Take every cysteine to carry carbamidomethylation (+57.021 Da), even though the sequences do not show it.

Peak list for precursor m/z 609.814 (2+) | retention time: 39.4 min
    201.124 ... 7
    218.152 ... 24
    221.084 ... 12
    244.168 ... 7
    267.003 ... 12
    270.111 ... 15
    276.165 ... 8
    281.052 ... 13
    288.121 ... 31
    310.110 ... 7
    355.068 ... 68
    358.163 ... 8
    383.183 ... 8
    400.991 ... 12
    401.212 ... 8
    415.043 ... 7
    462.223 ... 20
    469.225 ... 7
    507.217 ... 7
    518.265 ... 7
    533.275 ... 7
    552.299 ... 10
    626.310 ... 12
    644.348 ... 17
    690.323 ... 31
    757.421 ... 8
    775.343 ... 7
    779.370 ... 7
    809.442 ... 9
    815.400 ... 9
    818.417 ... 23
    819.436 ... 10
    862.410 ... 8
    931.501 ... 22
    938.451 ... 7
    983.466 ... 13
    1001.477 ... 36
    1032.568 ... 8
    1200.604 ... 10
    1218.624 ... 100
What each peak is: 218.152 is y2, 462.223 is y4, 690.323 is y6, 818.417 is y7, 931.501 is y8, 1032.568 is y9, 552.299 is y10²⁺, 288.121 is b3, 757.421 is b7, 1001.477 is b9, 201.124 is y2-NH3, 270.111 is b3-H2O, 626.310 is b6-H2O, 983.466 is b9-H2O, 1218.624 is precursor, 358.163 is internal DLE
Peptide call: DATLKDLEDAK
Estimated confidence: 0.99
Next best: none
PTMs: none | Molecular formula: C51H87N13O21 | Calculated mass: 1217.6139 Da | Cleavages seen: 7 of 10 | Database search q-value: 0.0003

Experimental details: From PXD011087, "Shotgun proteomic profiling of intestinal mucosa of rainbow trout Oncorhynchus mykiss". The origin of the sample is Oncorhynchus mykiss. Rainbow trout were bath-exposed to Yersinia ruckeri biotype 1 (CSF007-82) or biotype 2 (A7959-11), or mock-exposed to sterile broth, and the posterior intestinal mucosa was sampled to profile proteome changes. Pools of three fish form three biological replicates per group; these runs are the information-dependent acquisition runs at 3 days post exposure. Conditions of this sample: material: posterior intestinal mucosa; treatment: Yersinia ruckeri biotype 2 (A7959-11) bath exposure; time: 3 days post exposure; extract: FASP tryptic digest. Cleavage enzyme: trypsin. The data come from TripleTOF 5600.